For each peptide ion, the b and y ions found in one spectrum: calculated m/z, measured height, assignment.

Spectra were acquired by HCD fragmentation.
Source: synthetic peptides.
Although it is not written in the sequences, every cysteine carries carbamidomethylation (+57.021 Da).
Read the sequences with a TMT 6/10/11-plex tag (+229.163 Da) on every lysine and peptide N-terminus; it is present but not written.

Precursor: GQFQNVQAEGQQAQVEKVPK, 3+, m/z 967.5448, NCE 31
peak 287.192 I=5 <b1>; peak 376.276 I=9 <y1>; peak 415.250 I=12 <b2>; peak 465.331 I=19 <y4++>; peak 473.328 I=100 <y2>; peak 529.852 I=9 <y5++>;
peak 562.319 I=9 <b3>; peak 572.397 I=16 <y3>; peak 579.387 I=10 <y6++>; peak 643.416 I=12 <y7++>; peak 678.934 I=14 <y8++>; peak 690.377 I=14 <b4>;
peak 742.964 I=11 <y9++>; peak 804.420 I=18 <b5>; peak 806.993 I=4 <y10++>; peak 835.504 I=23 <y11++>; peak 900.025 I=12 <y12++>; peak 903.489 I=30 <b6>;
peak 929.655 I=11 <y4>; peak 935.544 I=16 <y13++>; peak 999.573 I=16 <y14++>; peak 1031.547 I=24 <b7>; peak 1049.107 I=5 <y15++>; peak 1058.697 I=21 <y5>;
peak 1102.584 I=17 <b8>; peak 1106.129 I=9 <y16++>; peak 1157.766 I=15 <y6>; peak 1165.119 I=33 <b17++>; peak 1170.158 I=4 <y17++>; peak 1214.653 I=61 <b18++>;
peak 1231.627 I=23 <b9>; peak 1243.692 I=5 <y18++>; peak 1263.179 I=1 <b19++>; peak 1285.824 I=10 <y7>; peak 1288.648 I=7 <b10>; peak 1356.861 I=8 <y8>;
peak 1416.707 I=8 <b11>; peak 1484.920 I=3 <y9>; peak 1544.766 I=3 <b12>; peak 1615.803 I=3 <b13>; peak 1670.000 I=2 <y11>; peak 1743.861 I=2 <b14>;
peak 1842.930 I=1 <b15>; peak 1971.972 I=1 <b16>

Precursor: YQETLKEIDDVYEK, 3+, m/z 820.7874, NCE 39
peak 376.276 I=75 <y1>; peak 393.234 I=45 <b1>; peak 505.318 I=34 <y2>; peak 521.292 I=21 <b2>; peak 611.366 I=27 <b6++>; peak 650.335 I=26 <b3>;
peak 668.382 I=42 <y3>; peak 675.887 I=62 <b7++>; peak 732.429 I=11 <b8++>; peak 751.382 I=24 <b4>; peak 767.450 I=59 <y4>; peak 789.943 I=72 <b9++>;
peak 798.948 I=17 <y9++>; peak 847.456 I=100 <b10++>; peak 855.490 I=9 <y10++>; peak 864.466 I=17 <b5>; peak 882.477 I=43 <y5>; peak 896.990 I=18 <b11++>;
peak 906.014 I=12 <y11++>; peak 970.535 I=6 <y12++>; peak 978.522 I=7 <b12++>; peak 997.504 I=15 <y6>; peak 1034.564 I=12 <y13++>; peak 1043.043 I=7 <b13++>;
peak 1110.588 I=10 <y7>; peak 1239.631 I=12 <y8>

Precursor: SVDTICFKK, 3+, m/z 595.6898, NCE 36
peak 317.202 I=32 <b1>; peak 367.270 I=8 <y2++>; peak 376.276 I=40 <y1>; peak 416.271 I=17 <b2>; peak 440.805 I=14 <y3++>; peak 520.820 I=34 <y4++>;
peak 531.298 I=95 <b3>; peak 577.362 I=13 <y5++>; peak 627.886 I=100 <y6++>; peak 632.345 I=32 <b4>; peak 685.399 I=29 <y7++>; peak 705.397 I=21 <b8++>;
peak 733.534 I=11 <y2>; peak 734.934 I=27 <y8++>; peak 745.429 I=24 <b5>; peak 880.602 I=12 <y3>; peak 905.460 I=12 <b6>; peak 1040.633 I=23 <y4>;
peak 1052.528 I=6 <b7>; peak 1153.717 I=4 <y5>; peak 1369.791 I=2 <y7>; peak 1468.860 I=3 <y8>